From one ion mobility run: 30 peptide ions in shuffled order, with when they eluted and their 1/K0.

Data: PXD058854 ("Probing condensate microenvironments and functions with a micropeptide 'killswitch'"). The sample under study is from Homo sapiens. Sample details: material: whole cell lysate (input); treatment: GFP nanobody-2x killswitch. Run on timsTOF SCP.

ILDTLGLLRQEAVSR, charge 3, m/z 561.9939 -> 1/K0 0.800, RT 43.5 min
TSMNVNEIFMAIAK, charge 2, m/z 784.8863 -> 1/K0 1.028, RT 55.3 min
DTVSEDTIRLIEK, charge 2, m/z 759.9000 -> 1/K0 1.046, RT 37.0 min
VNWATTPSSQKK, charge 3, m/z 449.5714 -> 1/K0 0.717, RT 16.0 min
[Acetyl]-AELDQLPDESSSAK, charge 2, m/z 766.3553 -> 1/K0 1.032, RT 33.7 min
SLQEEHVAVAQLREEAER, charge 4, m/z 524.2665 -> 1/K0 0.833, RT 27.8 min
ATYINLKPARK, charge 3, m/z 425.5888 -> 1/K0 0.723, RT 17.9 min
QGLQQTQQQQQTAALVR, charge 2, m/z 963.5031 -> 1/K0 1.130, RT 23.2 min
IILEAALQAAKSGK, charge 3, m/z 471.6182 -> 1/K0 0.757, RT 31.3 min
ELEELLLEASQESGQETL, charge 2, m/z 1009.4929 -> 1/K0 1.178, RT 54.7 min
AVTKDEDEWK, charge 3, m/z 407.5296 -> 1/K0 0.715, RT 13.8 min
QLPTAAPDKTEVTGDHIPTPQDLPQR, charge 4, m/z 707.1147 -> 1/K0 0.946, RT 33.4 min
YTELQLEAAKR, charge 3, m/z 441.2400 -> 1/K0 0.757, RT 22.0 min
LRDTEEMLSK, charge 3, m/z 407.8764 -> 1/K0 0.687, RT 17.6 min
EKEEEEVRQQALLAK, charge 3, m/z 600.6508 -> 1/K0 0.858, RT 19.2 min
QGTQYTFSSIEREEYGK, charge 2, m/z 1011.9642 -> 1/K0 1.194, RT 30.1 min
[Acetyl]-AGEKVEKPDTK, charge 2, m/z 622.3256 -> 1/K0 0.912, RT 11.6 min
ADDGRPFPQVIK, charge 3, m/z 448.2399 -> 1/K0 0.779, RT 28.2 min
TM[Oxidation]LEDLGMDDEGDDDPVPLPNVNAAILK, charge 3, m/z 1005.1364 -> 1/K0 1.047, RT 54.0 min
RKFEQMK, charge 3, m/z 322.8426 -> 1/K0 0.659, RT 10.8 min
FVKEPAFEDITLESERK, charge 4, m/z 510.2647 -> 1/K0 0.836, RT 34.8 min
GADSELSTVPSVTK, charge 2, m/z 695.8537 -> 1/K0 0.970, RT 26.7 min
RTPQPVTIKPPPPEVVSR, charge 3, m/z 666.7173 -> 1/K0 0.901, RT 27.0 min
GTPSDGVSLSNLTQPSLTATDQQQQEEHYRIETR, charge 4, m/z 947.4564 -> 1/K0 1.086, RT 37.7 min
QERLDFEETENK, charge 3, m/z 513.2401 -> 1/K0 0.776, RT 20.3 min
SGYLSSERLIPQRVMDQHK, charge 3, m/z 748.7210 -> 1/K0 0.998, RT 30.4 min
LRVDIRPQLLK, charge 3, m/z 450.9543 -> 1/K0 0.789, RT 33.7 min
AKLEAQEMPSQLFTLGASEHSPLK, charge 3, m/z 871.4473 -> 1/K0 1.080, RT 43.3 min
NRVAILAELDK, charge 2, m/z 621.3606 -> 1/K0 0.917, RT 34.3 min
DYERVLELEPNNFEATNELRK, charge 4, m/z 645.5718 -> 1/K0 0.917, RT 40.2 min